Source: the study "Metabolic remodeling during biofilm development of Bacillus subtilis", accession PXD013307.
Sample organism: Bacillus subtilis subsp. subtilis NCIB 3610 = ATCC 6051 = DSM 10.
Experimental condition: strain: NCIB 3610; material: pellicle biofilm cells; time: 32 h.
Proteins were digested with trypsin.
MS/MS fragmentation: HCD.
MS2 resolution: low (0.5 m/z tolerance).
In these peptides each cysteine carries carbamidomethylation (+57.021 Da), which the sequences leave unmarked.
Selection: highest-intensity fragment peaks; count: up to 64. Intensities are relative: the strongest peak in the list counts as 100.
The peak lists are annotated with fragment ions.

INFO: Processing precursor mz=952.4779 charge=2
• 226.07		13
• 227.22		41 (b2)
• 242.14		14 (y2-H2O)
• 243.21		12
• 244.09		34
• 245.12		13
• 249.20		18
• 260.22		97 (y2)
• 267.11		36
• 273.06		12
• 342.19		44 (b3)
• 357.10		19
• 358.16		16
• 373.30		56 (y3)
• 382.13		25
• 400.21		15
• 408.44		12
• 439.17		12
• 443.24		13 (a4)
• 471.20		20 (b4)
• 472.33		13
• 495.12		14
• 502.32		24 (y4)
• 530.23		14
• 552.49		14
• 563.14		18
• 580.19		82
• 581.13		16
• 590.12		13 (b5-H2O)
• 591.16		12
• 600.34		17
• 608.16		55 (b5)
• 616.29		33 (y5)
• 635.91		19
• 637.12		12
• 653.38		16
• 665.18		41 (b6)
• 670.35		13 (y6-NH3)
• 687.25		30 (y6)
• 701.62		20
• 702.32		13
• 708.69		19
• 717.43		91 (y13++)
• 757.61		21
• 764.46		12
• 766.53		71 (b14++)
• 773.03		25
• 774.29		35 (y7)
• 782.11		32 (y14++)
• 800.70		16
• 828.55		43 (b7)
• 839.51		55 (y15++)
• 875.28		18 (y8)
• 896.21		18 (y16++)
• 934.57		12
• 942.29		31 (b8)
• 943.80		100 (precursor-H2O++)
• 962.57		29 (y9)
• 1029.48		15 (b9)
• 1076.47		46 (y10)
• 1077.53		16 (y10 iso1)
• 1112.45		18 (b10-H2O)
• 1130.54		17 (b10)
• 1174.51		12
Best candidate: LIDEHGYNSTSANELLK
Est. probability: 0.99
Other contenders: -
Chemical formula: C82H130N22O30
Precursor mass error: +4.7 ppm
Matched intensity: 64%
Cleavages seen: 15 of 16
Species: Bacillus subtilis
Precursor neutral mass: 1902.941 Da
Residues the ladder does not order: L16-K17